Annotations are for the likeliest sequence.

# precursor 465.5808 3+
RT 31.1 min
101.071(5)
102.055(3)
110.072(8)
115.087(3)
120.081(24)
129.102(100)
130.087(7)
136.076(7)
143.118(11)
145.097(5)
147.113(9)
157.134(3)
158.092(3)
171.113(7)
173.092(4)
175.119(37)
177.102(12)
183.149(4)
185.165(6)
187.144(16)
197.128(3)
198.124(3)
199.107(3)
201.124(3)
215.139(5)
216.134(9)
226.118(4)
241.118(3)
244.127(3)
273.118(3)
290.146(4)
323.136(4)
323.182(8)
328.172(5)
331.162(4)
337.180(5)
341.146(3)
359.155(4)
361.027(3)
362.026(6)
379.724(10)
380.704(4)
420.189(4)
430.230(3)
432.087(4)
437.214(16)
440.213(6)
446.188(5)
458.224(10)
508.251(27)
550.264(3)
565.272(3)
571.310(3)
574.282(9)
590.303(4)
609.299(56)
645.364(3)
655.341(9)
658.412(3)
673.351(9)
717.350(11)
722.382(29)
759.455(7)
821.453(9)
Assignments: 175.119 [y1] | 290.146 [y2] | 437.214 [y3] | 508.251 [y4] | 609.299 [y5] | 722.382 [y6] | 821.453 [y7] | 590.303 [y10^2] | 216.134 [b2] | 331.162 [b3] | 446.188 [b4] | 574.282 [b5] | 673.351 [b6] | 337.180 [b6^2] | 158.092 [y1-NH3] | 273.118 [y2-NH3] | 420.189 [y3-NH3] | 198.124 [b2-H2O] | 199.107 [b2-NH3] | 655.341 [b6-H2O] | 328.172 [b6-H2O^2] | 145.097 [int TA-CO] | 173.092 [int TA] | 187.144 [int IT-CO] | 197.128 [int IT-H2O] | 215.139 [int IT] | 244.127 [int KD] | 359.155 [int KDD] | 458.224 [int DDKV] | 120.081 [imm F]
Possible peptides:
#1 SKDDKVITAFDR	near certain
PTMs: none
Backbone bonds with an ion: 10 of 11
Protein match: Carbon monoxide dehydrogenase/acetyl-CoA synthase subunit beta (P27989)
Protein positions: 40-51
Protein's organism: Moorella thermoacetica
Precursor neutral mass: 1393.721 Da
Residues the ladder does not order: S1-K2

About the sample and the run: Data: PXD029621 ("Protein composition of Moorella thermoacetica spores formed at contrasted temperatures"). Species: Moorella thermoacetica ATCC 39073. The sample: strain: ATCC 39073; material: spores; treatment: sporulation at 55 °C; medium: meat liver agar; extract: total spore protein extract. Proteins were subjected to digestion with trypsin. The spectra come from Exactive Plus, and fragmentation was by HCD.